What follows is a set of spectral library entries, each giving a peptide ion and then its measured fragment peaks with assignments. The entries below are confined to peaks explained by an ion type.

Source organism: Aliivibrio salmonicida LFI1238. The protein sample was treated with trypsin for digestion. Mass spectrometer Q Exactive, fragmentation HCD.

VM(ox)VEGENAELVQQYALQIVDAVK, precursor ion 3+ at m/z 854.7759
[185.1286,25] (internal-AL)
[185.1648,26] (internal-LV-CO)
[201.0869,26] (internal-AE)
[213.1596,25] (internal-LV)
[228.1340,58] (internal-VQ)
[242.1496,37] (internal-LQ)
[246.1812,26] (y2)
[247.1109,99] (b2)
[257.1241,55] (internal-QQ)
[286.1395,39] (internal-VEG)
[313.1867,30] (internal-ALQ)
[317.2180,54] (y3)
[346.1789,48] (b3)
[432.2453,83] (y4)
[475.2231,30] (b4)
[531.3137,71] (y5)
[644.3970,51] (y6)
[661.2849,31] (b6)
[755.4307,25] (y7-NH3)
[772.4564,60] (y7)
[775.3262,38] (b7)
[846.3627,36] (b8)
[885.5394,82] (y8)
[956.5761,100] (y9)
[958.3809,29] (b9-NH3)
[975.4095,85] (b9)
[1088.4912,41] (b10)
[1119.6403,87] (y10)
[1187.5570,27] (b11)
[1230.6737,28] (y11-NH3)
[1247.6995,54] (y11)
[1358.7346,31] (y12-NH3)
[1375.7583,34] (y12)
Certainty: 0.99